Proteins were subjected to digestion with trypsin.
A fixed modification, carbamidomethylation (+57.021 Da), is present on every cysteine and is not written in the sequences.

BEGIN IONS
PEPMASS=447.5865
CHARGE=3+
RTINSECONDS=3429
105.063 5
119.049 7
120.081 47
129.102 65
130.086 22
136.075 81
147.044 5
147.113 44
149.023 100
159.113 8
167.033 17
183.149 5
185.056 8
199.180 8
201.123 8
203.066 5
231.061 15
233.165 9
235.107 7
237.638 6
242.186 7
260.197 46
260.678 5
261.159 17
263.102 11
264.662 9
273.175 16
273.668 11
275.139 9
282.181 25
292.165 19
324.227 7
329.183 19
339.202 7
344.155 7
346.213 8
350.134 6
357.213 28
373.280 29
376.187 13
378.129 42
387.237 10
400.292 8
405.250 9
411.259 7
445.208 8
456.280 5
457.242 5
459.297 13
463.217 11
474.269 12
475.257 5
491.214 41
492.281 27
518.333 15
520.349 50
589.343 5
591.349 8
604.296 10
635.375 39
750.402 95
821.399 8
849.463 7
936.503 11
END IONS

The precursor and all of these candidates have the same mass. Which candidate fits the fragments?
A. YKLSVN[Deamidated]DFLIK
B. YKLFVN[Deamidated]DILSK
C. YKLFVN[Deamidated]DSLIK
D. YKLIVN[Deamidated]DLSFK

It is A, YKLSVN[Deamidated]DFLIK.

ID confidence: near certain, 99%
Fragment ions:
ion	m/z
y6	750.402
Y immonium	136.075
y1-H2O	129.102
y4	520.349
F immonium	120.081
y2	260.197
y1	147.113
N[Deamidated]DF internal	378.129
N[Deamidated]DFL internal	491.214
y5	635.375
y3	373.280
b4	492.281
y1-NH3	130.086
b2	292.165
FL internal	261.159
N[Deamidated]D internal	231.061
DFL internal	376.187
b4-H2O	474.269
y8	936.503
DF internal	263.102
b3-H2O	387.237
b2-NH3	275.139
b3	405.250
FL-CO internal	233.165
LS internal	201.123
b5	591.349
b7	821.399
y2-H2O	242.186
DF-CO internal	235.107
y7	849.463
b4-H2O 2+	237.638
y10 2+	589.343
N[Deamidated]D-CO internal	203.066
b4-NH3	475.257
y4 2+	260.678